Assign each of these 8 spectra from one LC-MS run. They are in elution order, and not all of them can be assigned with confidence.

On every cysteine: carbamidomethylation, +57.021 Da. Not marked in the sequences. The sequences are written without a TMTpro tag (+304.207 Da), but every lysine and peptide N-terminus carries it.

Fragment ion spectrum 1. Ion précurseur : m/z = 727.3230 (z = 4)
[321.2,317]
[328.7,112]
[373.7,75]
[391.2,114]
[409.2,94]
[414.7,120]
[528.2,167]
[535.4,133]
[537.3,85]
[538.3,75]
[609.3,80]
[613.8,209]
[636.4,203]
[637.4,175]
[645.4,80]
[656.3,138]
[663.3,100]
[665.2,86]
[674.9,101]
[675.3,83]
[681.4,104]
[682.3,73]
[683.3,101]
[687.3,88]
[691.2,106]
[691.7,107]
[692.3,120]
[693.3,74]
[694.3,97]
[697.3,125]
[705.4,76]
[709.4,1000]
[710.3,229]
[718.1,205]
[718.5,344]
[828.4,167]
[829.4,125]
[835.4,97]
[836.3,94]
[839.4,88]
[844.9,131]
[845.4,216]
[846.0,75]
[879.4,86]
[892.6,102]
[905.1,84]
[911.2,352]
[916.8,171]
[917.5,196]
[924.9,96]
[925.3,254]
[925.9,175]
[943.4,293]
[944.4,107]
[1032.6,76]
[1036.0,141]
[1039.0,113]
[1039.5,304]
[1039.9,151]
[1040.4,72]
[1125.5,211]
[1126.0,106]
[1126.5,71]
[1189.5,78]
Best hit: TEQTAGQTDHDAECLDGDGAHTDR via the M+2 peak [near certain, 99%]
Molecular formula: C108[13C]7H179N35[15N]2O49S
Residues whose order the peaks leave open: T1-E2, Q3-H10, D11-E13, G17-D18, G19-A20, T22-D23
Peak identities: {"911.2": "b23(3+)", "943.4": "y9", "1125.5": "b18(2+)", "528.2": "y4", "828.4": "y8", "656.3": "y6", "535.4": "b2", "844.9": "b13(2+)", "414.7": "y8(2+)", "391.2": "y3", "1039.0": "b16(2+)", "328.7": "y6(2+)", "944.4": "y9+i", "892.6": "y16(2+) or b6", "924.9": "b14(2+)", "687.3": "b10(2+)", "645.4": "b3-H2O", "1189.5": "b20(2+)"}

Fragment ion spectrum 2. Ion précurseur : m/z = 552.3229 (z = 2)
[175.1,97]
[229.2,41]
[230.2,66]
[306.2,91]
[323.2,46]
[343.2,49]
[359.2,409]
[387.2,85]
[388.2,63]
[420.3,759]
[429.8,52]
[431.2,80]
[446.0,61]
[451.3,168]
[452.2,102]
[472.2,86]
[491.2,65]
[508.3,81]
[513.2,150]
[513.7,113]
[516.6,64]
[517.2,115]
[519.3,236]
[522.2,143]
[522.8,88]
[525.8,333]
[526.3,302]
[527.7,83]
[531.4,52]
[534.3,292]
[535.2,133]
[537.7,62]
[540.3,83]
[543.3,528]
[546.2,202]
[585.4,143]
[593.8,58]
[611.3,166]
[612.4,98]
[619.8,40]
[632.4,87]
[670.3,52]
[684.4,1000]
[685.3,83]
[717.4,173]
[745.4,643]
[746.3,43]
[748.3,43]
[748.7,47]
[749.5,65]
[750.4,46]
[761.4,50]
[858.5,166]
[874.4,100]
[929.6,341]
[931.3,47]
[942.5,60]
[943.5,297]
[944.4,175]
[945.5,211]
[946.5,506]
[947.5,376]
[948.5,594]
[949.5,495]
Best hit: DVPEIAR [toss-up, 60%]; or none of these [toss-up, 40%]
Peak identities: {"684.4": "y6", "420.3": "b1", "745.4": "b4", "543.3": "parent-H2O(2+)", "359.2": "y3", "929.6": "b6", "519.3": "b2", "717.4": "a4", "858.5": "b5", "585.4": "y5", "175.1": "y1", "685.3": "y6+i", "491.2": "a2", "746.3": "b4+i", "229.2": "y2-NH3"}

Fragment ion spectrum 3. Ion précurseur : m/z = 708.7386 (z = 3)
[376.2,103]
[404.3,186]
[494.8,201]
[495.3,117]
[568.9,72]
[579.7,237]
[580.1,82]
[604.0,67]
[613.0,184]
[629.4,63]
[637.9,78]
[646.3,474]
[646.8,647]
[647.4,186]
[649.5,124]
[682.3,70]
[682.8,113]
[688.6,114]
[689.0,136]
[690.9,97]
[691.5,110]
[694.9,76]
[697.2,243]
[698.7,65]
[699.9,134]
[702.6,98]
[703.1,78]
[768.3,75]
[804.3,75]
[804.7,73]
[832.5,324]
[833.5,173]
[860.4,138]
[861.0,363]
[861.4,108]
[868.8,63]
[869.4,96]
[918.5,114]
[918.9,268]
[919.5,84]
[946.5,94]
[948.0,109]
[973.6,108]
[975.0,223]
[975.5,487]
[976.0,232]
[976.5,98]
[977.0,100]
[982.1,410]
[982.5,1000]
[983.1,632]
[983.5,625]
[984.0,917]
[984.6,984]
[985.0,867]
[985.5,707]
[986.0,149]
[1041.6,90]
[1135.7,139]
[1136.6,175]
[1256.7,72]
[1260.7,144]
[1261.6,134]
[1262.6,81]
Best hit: VISIDRPGNHASANVIR via the M+1 peak [likely, 75%]; or VISIDRPGNHASAN(+0.98)VIR [long shot, 20%]
The extra dalton could be deamidation or an isotope peak.
Peak identities (top candidate): {"646.8": "y12(2+)", "975.5": "b16(2+)", "861.0": "y16(2+)", "832.5": "b5", "918.9": "b15(2+)", "494.8": "b6(2+)", "404.3": "b1", "613.0": "b15(3+)", "833.5": "b5+i", "1135.7": "y11", "688.6": "b10-H2O(2+)", "376.2": "a1", "702.6": "parent-H2O(3+)", "869.4": "b14(2+)", "694.9": "y13-H2O(2+)", "1256.7": "b9"}

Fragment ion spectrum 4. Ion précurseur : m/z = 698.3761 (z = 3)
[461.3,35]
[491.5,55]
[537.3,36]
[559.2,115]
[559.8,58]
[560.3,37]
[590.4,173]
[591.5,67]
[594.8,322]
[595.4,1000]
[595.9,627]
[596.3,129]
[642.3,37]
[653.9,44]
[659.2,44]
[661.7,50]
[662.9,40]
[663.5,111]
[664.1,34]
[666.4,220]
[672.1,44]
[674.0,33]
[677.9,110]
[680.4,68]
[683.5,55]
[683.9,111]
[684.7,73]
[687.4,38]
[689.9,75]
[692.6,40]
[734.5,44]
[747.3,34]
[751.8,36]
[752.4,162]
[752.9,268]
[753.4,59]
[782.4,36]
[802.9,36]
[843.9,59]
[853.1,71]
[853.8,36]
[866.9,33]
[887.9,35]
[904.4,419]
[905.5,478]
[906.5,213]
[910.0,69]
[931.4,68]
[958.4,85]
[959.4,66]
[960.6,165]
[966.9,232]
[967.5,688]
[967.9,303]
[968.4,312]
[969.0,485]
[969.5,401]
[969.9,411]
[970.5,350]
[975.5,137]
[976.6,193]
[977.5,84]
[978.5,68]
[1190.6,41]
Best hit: GVEAQDGRPGSMLTLTR via the M+1 peak [long shot, 35%]; or none of these [likely, 65%]
Peak identities: {"904.4": "b6", "594.8": "y11(2+)", "590.4": "b3", "752.4": "y14(2+)", "975.5": "y9", "559.2": "b8(2+)", "958.4": "y9-NH3", "591.5": "b3+i", "959.4": "y9-NH3+i", "734.5": "y6", "461.3": "b2"}

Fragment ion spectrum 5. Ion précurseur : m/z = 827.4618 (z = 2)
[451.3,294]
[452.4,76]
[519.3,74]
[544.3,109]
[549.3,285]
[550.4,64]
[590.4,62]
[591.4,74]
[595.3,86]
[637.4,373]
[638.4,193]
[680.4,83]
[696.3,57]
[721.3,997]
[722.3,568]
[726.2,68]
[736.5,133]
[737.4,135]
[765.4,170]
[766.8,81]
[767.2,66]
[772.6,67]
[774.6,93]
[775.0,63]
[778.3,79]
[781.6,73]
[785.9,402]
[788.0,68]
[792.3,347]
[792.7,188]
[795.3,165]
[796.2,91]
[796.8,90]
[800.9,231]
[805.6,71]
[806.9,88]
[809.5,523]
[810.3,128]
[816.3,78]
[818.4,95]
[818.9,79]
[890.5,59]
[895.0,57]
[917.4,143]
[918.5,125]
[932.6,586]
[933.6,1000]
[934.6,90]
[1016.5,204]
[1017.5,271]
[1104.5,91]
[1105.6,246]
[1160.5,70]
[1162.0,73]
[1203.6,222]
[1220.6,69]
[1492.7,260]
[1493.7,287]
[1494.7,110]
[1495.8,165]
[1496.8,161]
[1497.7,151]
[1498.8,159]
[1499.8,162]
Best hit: EDGDPVVWK via the M+1 peak [near certain, 99%]
Molecular formula: C63[13C]14H119N13[15N]4O22
Residues whose order the peaks leave open: E1-D2, G3-D4
Peak identities: {"721.3": "b4", "932.6": "y5", "722.3": "b4+i", "637.4": "y2", "451.3": "y1", "549.3": "b2", "1016.5": "b7", "638.4": "y2+i", "917.4": "b6", "736.5": "y3", "818.4": "b5", "1104.5": "y7", "452.4": "y1+i", "550.4": "b2+i"}

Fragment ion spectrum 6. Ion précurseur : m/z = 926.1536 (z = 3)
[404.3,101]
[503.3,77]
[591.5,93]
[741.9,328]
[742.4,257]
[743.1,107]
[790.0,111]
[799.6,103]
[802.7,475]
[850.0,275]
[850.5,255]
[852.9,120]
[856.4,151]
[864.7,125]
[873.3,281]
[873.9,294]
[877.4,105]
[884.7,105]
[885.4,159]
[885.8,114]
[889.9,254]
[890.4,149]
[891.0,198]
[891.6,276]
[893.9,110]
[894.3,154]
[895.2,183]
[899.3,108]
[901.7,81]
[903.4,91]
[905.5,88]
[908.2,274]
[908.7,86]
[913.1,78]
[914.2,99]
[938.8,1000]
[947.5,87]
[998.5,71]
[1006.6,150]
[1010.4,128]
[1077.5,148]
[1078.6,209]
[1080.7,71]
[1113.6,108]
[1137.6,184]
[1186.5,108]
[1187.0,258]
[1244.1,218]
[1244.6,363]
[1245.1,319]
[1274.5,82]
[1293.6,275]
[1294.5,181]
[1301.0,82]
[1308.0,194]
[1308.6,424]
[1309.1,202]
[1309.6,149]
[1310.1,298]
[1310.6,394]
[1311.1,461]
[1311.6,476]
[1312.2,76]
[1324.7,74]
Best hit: VVLCGRPPSPDTDAVAALTFDNR via the M+1 peak [very likely, 85%]; or none of these [long shot, 15%]
Molecular formula: C114[13C]7H196N32[15N]2O38S
Residues whose order the peaks leave open: V1-V2, C4-R6, P7-D11, T12-D13, V15-D21, N22-R23
Peak identities: {"1244.6": "b21(2+)", "741.9": "b11(2+)", "850.0": "b13(2+)", "1293.6": "y12", "1294.5": "y12+i", "894.3": "y17(2+)", "1006.6": "y9", "890.4": "y8-NH3", "1077.5": "y10", "1186.5": "y22(2+) or b20(2+)", "404.3": "b1 or y3", "503.3": "b2", "1080.7": "y20(2+)"}

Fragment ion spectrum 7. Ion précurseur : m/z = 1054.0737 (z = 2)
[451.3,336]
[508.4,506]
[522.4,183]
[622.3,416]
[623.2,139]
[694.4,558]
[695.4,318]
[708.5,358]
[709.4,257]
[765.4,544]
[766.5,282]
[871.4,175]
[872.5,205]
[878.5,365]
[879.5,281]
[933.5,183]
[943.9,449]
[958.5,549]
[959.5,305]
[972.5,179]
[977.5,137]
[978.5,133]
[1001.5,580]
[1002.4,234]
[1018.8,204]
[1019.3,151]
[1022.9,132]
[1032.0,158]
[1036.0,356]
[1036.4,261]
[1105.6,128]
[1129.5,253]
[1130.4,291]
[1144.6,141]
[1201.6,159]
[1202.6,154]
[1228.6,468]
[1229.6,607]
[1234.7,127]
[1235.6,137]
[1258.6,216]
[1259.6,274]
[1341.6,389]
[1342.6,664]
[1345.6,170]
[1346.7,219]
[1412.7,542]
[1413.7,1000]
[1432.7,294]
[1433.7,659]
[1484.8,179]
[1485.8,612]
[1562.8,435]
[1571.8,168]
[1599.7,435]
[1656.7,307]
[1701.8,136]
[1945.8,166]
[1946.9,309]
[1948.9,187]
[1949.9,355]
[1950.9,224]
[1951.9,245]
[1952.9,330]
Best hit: TTDSYEQVLAWGK via the M+1 peak [near certain, 99%]
Molecular formula: C83[13C]14H150N18[15N]4O29
Residues whose order the peaks leave open: T1-T2, S4-Y5
Peak identities: {"1001.5": "b6", "694.4": "y3", "765.4": "y4", "1412.7": "b10", "508.4": "y2", "1228.6": "b8", "1599.7": "y11", "622.3": "b3", "1341.6": "b9", "878.5": "y5", "451.3": "y1", "695.4": "y3+i", "766.5": "y4+i", "1129.5": "b7", "1002.4": "b6+i", "872.5": "b5", "1484.8": "y10", "623.2": "b3+i", "977.5": "y6", "1105.6": "y7", "1234.7": "y8"}

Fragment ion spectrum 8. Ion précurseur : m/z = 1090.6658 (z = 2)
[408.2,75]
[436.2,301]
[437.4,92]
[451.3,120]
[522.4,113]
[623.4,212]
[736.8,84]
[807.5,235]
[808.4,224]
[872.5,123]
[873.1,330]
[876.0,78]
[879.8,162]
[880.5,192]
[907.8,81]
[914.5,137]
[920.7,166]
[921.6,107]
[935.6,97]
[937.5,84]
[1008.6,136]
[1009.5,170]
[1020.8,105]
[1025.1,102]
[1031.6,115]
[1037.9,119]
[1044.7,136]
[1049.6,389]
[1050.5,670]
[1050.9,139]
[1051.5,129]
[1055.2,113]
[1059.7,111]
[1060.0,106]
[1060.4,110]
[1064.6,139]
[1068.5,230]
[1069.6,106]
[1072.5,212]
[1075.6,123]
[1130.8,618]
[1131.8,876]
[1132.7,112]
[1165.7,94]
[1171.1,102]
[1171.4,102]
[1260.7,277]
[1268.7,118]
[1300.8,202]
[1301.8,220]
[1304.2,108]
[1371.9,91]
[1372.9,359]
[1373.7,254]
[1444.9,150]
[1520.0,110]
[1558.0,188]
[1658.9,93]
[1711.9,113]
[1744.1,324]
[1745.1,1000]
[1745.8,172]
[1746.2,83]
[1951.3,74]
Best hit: MPQ(+0.98)FAGLPIIALTAK [likely, 80%]; or MPQFAGLPIIALTAK via the M+1 peak [long shot, 5%]
The extra dalton could be deamidation or an isotope peak.
Peak identities (top candidate): {"1745.1": "y14", "1050.5": "b7", "1130.8": "y8", "873.1": "y14(2+)", "436.2": "b1", "1260.7": "b9", "807.5": "y5", "623.4": "y3", "1300.8": "y10", "880.5": "b5", "1558.0": "b12", "920.7": "y6", "1444.9": "b11", "451.3": "y1", "522.4": "y2", "1711.9": "b14-H2O", "921.6": "y6+i", "1658.9": "b13", "437.4": "b1+i", "1371.9": "y11", "937.5": "b6", "408.2": "a1"}

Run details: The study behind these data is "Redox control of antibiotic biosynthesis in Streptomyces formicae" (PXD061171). Organism of origin: Streptomyces formicae. Sample conditions: material: whole-cell biomass; medium: SFM agar; time: 5 days growth. For digestion, trypsin was used. MS instrument: Orbitrap Eclipse | fragmentation: CID. Fragment masses are of low resolution, good to about 0.5 m/z.